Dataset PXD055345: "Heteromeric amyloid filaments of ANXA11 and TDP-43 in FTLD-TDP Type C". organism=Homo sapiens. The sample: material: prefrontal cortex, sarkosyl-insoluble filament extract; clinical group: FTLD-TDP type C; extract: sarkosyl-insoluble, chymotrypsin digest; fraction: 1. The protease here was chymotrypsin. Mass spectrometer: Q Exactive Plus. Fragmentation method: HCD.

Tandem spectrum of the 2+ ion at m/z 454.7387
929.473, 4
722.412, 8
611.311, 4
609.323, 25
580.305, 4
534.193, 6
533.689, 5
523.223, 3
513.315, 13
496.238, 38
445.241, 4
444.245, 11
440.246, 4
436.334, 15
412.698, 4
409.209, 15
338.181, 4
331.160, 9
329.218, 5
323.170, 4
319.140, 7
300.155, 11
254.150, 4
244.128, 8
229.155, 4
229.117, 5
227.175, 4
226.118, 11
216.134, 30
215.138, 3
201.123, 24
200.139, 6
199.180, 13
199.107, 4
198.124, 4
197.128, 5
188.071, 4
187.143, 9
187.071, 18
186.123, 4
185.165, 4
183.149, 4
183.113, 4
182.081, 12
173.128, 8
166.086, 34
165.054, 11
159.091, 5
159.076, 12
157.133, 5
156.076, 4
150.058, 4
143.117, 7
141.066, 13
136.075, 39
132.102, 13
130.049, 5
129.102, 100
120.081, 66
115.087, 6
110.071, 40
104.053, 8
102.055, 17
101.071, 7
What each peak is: 166.086: y1 +F, 409.209: y3 +KD, 496.238: y4 +S, 609.323: y5 +I, 722.412: y6 +I, 187.071: b2 +AD, 300.155: b3 +I, 159.076: a2, 329.218: int. ISK, 331.160: int. SKD, 444.245: int. ISKD, 120.081: imm. F
Top hit: ADIISKDF
Match probability: 0.65
Close rivals: ADILSKDF (confidence 0.30)
Leucine and isoleucine cannot be told apart here.
Neutral mass: 907.463 Da